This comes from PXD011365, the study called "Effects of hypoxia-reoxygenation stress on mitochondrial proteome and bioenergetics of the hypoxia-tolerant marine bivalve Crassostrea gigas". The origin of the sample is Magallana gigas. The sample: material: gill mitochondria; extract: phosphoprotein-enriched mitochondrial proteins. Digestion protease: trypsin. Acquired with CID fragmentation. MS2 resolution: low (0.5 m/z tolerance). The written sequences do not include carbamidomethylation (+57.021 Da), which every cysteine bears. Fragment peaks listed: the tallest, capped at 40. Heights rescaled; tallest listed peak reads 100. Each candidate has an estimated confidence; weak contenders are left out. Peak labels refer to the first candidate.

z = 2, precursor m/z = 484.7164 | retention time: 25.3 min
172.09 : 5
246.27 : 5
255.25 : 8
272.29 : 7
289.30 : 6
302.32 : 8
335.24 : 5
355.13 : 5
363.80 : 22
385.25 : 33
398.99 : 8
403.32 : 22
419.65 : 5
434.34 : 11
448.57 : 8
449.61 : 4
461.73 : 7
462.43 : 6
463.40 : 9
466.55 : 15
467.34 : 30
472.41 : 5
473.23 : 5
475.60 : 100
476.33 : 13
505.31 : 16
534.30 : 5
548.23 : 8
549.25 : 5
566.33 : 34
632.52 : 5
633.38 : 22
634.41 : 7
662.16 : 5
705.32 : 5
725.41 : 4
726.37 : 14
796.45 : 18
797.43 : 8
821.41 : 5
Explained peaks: 289.30: y2 | 566.33: y4 | 726.37: y5 | 363.80: y5^2 | 272.29: y2-17 | 548.23: b4-18 | 385.25: b3-18 or y3-18 | 403.32: y3 or b3 | 475.60: prec-18^2
Assignment: ELCYNNR
Certainty: probable
Theoretical neutral mass: 967.4182 Da | Backbone bonds with an ion: 3 of 6 | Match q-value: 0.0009